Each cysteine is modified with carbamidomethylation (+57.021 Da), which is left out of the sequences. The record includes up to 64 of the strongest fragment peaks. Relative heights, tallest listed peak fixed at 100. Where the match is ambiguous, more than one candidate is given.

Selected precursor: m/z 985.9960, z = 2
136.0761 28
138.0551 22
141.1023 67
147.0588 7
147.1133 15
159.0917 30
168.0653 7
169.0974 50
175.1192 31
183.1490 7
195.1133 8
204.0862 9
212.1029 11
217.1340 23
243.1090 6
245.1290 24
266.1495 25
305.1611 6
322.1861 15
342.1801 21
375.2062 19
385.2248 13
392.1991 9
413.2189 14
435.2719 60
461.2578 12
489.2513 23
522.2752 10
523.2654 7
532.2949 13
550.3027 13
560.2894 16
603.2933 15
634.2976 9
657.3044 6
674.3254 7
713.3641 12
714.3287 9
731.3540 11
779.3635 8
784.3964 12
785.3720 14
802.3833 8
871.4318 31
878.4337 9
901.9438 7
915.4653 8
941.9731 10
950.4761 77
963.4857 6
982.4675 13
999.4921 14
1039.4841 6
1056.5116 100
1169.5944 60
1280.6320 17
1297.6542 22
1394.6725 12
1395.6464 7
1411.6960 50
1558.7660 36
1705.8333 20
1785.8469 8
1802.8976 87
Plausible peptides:
1. APPFFNQLGQSAYDIFR	99%
Theoretical neutral mass: 1969.9686 Da; Mass error: +4.5 ppm; Bond coverage: 16 of 16; Source protein: Uncharacterized protein (M513_07507, A0A085M332); Residues: 2-18; Observed mass: 1969.977 Da; Residues the ladder does not order: none
Marked peaks: 175.1192 (y1); 322.1861 (y2); 435.2719 (y3); 550.3027 (y4); 713.3641 (y5); 784.3964 (y6); 871.4318 (y7); 999.4921 (y8); 1056.5116 (y9); 1169.5944 (y10); 1297.6542 (y11); 1411.6960 (y12); 1558.7660 (y13); 1705.8333 (y14); 1802.8976 (y15); 901.9438 (y15 2+); 950.4761 (y16 2+); 169.0974 (b2); 266.1495 (b3); 413.2189 (b4); 560.2894 (b5); 674.3254 (b6); 802.3833 (b7); 915.4653 (b8); 305.1611 (y2-NH3); 532.2949 (y4-H2O); 982.4675 (y8-NH3); 1039.4841 (y9-NH3); 1280.6320 (y11-NH3); 1394.6725 (y12-NH3); 1785.8469 (y15-NH3); 941.9731 (y16-NH3 2+); 657.3044 (b6-NH3); 785.3720 (b7-NH3); 141.1023 (a2); 385.2248 (a4); 195.1133 (internal-PP); 217.1340 (internal-PF-CO); 243.1090 (internal-NQ); 245.1290 (internal-PF); 342.1801 (internal-PPF); 392.1991 (internal-PFF); 489.2513 (internal-PPFF); 603.2933 (internal-PPFFN); 634.2976 (internal-PFFNQ); 731.3540 (internal-PPFFNQ); 136.0761 (immonium Y)

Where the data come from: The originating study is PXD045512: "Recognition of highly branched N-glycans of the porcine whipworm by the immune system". Taxonomy: Trichuris suis. Protein digestion was performed with trypsin. What were the spectra measured on? Q Exactive.